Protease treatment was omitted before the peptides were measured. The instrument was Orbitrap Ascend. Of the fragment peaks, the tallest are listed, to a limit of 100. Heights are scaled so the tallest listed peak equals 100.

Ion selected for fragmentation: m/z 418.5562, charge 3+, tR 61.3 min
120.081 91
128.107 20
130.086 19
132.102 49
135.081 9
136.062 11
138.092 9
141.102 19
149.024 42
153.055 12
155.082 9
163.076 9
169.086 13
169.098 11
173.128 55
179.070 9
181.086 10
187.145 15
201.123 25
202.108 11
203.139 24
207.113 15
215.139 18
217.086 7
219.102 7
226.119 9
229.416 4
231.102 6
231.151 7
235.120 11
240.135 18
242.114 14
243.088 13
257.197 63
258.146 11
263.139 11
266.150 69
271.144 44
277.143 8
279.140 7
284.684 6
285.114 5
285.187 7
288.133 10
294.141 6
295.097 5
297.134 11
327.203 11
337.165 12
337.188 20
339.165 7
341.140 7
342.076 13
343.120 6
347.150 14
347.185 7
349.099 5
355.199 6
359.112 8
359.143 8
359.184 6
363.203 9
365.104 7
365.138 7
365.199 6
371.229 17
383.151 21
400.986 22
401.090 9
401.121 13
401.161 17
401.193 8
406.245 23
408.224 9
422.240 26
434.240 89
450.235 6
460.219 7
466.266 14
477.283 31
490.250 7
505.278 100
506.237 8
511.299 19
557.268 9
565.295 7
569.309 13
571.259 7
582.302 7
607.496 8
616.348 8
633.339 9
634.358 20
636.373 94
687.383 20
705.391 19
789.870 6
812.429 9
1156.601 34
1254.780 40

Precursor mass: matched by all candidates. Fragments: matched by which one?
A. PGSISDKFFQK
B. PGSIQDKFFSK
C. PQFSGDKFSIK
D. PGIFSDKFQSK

Option: A; peptide: PGSISDKFFQK.

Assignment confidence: confident, 99%
Identified fragments: y2²⁺ at 138.092, y3 at 422.240, y4 at 569.309, y6 at 812.429, y7²⁺ at 450.235, y10 at 1156.601, b2 at 155.082, b3 at 242.114, b4 at 355.199, b9²⁺ at 490.250, y1-NH3 at 130.086, y2-NH3 at 258.146, b4-H2O at 337.188, a4 at 327.203, imm F at 120.081